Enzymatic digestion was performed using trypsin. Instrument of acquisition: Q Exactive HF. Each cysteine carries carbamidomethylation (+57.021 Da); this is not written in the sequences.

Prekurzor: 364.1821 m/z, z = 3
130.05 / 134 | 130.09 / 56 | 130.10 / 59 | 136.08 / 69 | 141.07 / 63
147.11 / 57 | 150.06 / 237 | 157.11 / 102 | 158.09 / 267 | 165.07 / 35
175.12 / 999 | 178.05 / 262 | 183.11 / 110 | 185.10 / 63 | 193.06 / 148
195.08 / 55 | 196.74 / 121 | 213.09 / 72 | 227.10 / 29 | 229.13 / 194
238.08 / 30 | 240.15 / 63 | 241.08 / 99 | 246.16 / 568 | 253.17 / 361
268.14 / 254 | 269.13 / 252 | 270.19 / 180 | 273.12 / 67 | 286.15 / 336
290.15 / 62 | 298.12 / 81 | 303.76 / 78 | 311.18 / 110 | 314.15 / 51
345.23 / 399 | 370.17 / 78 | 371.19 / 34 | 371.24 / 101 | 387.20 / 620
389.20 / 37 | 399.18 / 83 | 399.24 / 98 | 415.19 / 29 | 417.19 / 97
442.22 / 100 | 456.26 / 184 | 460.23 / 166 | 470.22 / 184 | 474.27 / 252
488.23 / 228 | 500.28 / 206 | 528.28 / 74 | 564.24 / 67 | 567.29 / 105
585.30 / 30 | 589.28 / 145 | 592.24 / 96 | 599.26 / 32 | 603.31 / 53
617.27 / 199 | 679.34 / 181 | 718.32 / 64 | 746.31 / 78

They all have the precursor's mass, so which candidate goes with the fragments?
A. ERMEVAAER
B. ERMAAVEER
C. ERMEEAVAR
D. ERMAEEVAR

Candidate D. For the b and y ions, the match counts are 3 for A, 5 for B, 6 for C and 10 for D.

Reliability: confident
What each peak is: [(175.12, "y1"), (246.16, "y2"), (345.23, "y3"), (286.15, "b2"), (158.09, "y1-NH3"), (268.14, "b2-H2O"), (474.27, "y4"), (269.13, "b2-NH3"), (488.23, "b4"), (617.27, "b5"), (229.13, "y2-NH3"), (470.22, "b4-H2O"), (456.26, "y4-H2O"), (460.23, "a4"), (589.28, "a5"), (157.11, "y1-H2O"), (417.19, "b3"), (399.18, "b3-H2O"), (746.31, "b6"), (718.32, "a6"), (603.31, "y5"), (389.20, "a3"), (599.26, "b5-H2O"), (585.30, "y5-H2O")]